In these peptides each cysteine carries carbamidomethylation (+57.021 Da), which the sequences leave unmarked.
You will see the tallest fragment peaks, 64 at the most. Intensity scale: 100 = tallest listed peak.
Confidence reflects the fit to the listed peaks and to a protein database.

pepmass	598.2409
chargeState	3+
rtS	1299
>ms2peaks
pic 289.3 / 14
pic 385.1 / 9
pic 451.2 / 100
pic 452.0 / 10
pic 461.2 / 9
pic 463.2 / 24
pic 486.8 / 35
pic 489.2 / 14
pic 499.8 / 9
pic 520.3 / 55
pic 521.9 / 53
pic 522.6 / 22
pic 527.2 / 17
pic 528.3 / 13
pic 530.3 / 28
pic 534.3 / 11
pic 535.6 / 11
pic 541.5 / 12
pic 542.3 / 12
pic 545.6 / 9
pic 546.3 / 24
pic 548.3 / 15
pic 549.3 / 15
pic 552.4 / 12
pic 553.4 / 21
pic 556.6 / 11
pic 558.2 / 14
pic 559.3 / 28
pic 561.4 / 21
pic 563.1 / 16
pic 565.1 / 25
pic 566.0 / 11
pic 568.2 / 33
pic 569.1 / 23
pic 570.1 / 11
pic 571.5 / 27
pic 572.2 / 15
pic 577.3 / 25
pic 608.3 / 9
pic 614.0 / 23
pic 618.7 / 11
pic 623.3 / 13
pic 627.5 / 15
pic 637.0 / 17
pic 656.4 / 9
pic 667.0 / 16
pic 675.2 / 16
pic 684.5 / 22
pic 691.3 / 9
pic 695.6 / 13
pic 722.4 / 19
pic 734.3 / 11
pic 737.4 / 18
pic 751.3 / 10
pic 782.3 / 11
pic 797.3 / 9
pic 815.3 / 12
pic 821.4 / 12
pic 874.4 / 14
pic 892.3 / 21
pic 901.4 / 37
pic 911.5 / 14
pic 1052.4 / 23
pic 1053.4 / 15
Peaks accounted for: 489.2 -> y5 | 546.3 -> y6 | 675.2 -> y7 | 901.4 -> y9 | 451.2 -> y9(2+) | 486.8 -> y10(2+) | 623.3 -> y13(2+) | 667.0 -> y14(2+) | 461.2 -> b4 | 548.3 -> b5 | 734.3 -> b7 | 821.4 -> b8 | 892.3 -> b9 | 530.3 -> y11(2+) or b5-H2O
Possible identities:
#1 ESDESGESAPEEGGEGAR	90%
Elemental formula: C68H105N21O36 | Theoretical neutral mass: 1791.7031 Da | Precursor error: -1.2 ppm | Matched intensity: 29% | Backbone bonds with an ion: 8 of 17 | Neutral mass: 1791.701 Da | Order not shown by the fragments: E1-E4, G6-E7, P10-E11, G14-R18

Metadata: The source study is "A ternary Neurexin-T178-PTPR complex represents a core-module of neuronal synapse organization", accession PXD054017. The study's record names Mus musculus and Rattus norvegicus. Sample conditions: material: brain membrane fraction; treatment: affinity purification with anti-NRX3; method: Orbitrap Elite, CID top10. enzyme=trypsin. Fragments were measured at unit resolution, so match them within 0.5 m/z.